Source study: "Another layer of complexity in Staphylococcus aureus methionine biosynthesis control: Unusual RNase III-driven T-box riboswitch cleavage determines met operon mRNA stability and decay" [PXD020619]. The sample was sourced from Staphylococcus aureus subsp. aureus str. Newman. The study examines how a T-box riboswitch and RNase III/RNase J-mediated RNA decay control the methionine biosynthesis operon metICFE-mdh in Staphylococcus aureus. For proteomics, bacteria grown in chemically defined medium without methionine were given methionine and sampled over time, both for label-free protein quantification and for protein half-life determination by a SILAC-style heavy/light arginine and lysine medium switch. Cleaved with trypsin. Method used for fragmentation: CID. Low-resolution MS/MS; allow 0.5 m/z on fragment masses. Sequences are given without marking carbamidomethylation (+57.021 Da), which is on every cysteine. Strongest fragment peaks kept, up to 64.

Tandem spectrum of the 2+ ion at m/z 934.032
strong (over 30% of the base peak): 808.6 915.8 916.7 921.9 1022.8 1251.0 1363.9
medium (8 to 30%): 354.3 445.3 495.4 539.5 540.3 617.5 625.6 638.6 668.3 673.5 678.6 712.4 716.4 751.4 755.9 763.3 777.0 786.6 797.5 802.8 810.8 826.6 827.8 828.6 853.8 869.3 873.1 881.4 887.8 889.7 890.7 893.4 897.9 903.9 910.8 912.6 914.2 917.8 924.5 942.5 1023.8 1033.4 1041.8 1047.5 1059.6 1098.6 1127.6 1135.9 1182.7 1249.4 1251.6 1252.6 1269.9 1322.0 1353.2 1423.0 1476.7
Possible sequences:
1. ASTNATADLTIGLVLAVAR(+10) [99%]
Modified residues: a heavy SILAC label on R19; Elemental formula: C74[13C]6H141N19[15N]4O27; Theoretical neutral mass: 1866.0450 Da; Bond coverage: 10 of 18; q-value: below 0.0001; Protein: Putative 2-hydroxyacid dehydrogenase SAV2305 (SAV2305, Q99RW8); Protein positions: 98-116; Taxon: Staphylococcus aureus; Observed mass: 1866.049 Da; Stretches of unproven order: A1-A5, L15-R19
Peaks accounted for: 808.6: y8 | 921.9: y9 | 1251.0: y12 | 1022.8: y10 | 751.4: y7 | 1423.0: y14 | 445.3: b5 | 539.5: y5 | 638.6: y6 | 1023.8: y10+i | 1135.9: y11 | 1322.0: y13 | 1041.8: b11-H2O | 828.6: b9-NH3 | 1059.6: b11 | 617.5: b7 | 1098.6: b12-H2O